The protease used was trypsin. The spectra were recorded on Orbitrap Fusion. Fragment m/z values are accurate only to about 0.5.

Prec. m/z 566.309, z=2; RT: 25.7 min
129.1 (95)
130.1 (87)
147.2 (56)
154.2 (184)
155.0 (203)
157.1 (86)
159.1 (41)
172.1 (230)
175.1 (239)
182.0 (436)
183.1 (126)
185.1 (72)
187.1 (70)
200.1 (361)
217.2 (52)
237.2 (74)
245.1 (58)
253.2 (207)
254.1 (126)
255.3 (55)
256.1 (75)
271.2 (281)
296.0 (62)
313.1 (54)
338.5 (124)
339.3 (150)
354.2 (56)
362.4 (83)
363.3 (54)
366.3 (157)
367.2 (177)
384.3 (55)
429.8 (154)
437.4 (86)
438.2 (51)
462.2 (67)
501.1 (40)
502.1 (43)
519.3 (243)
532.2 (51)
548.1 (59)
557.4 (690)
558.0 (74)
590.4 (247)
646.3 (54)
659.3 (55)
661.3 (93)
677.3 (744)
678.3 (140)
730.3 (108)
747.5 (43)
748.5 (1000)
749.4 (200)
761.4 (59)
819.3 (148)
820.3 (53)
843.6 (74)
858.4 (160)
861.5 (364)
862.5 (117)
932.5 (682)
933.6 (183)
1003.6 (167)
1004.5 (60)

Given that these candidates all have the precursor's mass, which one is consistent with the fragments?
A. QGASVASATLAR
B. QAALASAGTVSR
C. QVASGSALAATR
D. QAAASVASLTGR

Option B, QAALASAGTVSR.

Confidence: 99%
Marked peaks:
y8	748.5
y7	677.3
p-H2O 2+	557.4
y10	932.5
b2-H2O	182.0
y9	861.5
b2	200.1
b3	271.2
y6	590.4
y5	519.3
y1	175.1
a2	172.1
b3-H2O	253.2
y8 isotope	749.4
y10 isotope	933.6
b4-NH3	367.2
y11	1003.6
b4-H2O	366.3
y7 2+	339.3
y7 isotope	678.3
y9 isotope	862.5
y1-H2O	157.1
b5-H2O	437.4
y4	462.2
y11 isotope	1004.5
y2-NH3	245.1
b4	384.3
y7-H2O	659.3